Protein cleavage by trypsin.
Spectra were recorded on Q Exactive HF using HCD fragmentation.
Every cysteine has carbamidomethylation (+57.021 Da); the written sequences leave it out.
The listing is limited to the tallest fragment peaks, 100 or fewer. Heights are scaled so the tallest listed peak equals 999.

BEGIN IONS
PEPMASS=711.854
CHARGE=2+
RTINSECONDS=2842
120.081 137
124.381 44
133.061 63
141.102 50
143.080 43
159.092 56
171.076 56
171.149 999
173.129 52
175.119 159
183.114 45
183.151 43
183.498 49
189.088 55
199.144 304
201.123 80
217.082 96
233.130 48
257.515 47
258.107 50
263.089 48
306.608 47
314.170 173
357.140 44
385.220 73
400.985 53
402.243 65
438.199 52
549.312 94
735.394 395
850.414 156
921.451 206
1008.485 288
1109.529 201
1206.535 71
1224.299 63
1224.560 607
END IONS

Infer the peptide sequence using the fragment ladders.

Since the precursor at m/z 711.854 has charge 2+, its neutral mass is 1421.693 Da.

y series from the C-terminal end, starting value H2O + H+ (19.018):
y1 175.119: +156.101 = R
y3 402.243: +227.124 = a mass that would fit A + R, or L/I + N, or Q + V
y4 549.312: +147.069 = F
y5 735.394: +186.082 = W
y6 850.414: +115.020 = D
y7 921.451: +71.037 = A
y8 1008.485: +87.034 = S
y9 1109.529: +101.044 = T
y10 1224.560: +115.031 = D
How far from the last y ion to MH+? 198.14 = a mass that would fit V + V

b ions read from the N-terminal end; the starting point is a proton (1.007):
b2 199.144: +198.137 = a mass that would fit V + V
b3 314.170: +115.026 = D

Sequence with mass gaps: <gap 198.137>DTSADWF<gap 227.124>R.

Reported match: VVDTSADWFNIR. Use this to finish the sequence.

VV weighs 198.137, for the gap of 198.137.
NI weighs 227.127, for the gap of 227.124.
The peptide's calculated mass is 1421.694 Da.

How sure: 99%
Peak annotations:
| m/z | ion |
|---|---|
| 120.081 | imm F |
| 159.092 | imm W |
| 171.076 | internal TS-H2O |
| 171.149 | a2 |
| 175.119 | y1 |
| 189.088 | internal TS |
| 199.144 | b2 |
| 217.082 | internal DT |
| 314.170 | b3 |
| 385.220 | y3-NH3 |
| 402.243 | y3 |
| 549.312 | y4 |
| 735.394 | y5 |
| 850.414 | y6 |
| 921.451 | y7 |
| 1008.485 | y8 |
| 1109.529 | y9 |
| 1206.535 | y10-H2O |
| 1224.560 | y10 |